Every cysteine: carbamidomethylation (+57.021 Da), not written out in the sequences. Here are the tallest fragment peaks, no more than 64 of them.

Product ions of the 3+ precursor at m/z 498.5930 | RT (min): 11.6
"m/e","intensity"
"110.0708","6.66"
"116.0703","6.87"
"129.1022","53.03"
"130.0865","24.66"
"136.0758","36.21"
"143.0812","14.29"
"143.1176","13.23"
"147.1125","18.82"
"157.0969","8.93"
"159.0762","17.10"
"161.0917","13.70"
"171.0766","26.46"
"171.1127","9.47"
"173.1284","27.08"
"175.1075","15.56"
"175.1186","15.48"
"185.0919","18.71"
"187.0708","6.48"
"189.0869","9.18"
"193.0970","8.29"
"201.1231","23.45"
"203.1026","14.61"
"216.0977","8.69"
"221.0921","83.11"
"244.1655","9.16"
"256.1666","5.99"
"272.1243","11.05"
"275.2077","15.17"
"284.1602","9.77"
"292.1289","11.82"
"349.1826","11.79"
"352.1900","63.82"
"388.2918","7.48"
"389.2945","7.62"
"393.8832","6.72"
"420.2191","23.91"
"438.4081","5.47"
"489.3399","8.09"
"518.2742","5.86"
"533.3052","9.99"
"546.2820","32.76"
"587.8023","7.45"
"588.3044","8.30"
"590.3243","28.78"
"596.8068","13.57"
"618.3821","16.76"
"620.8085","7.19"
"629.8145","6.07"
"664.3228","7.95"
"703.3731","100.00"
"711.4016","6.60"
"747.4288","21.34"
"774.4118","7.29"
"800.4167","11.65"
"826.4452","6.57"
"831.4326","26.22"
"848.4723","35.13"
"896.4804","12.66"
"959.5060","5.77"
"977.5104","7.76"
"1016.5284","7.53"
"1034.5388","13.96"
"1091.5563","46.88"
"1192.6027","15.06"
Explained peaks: 147.11 is y_1, 275.21 is y_2, 388.29 is y_3, 489.34 is y_4, 618.38 is y_5, 747.43 is y_6, 848.47 is y_7, 977.51 is y_8, 1034.54 is y_9, 1091.56 is y_10, 546.28 is y_10^2, 1192.60 is y_11, 596.81 is y_11^2, 201.12 is b_2, 129.10 is y_1-H2O, 130.09 is y_1-NH3, 959.51 is y_8-H2O, 1016.53 is y_9-H2O, 587.80 is y_11-H2O^2, 284.16 is b_3-H2O, 173.13 is a_2, 216.10 is int. TGG, 588.30 is y_11-H2O^2+i
Peptide: ISTTGGETEETLKK
How sure: 0.99
Calculated mass: 1492.7621 Da | Precursor error: -3.3 ppm | Share of listed intensity explained: 37% | Bonds covered: 12 of 13 | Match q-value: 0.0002

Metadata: Digestion protease: trypsin. Source instrument: Q Exactive.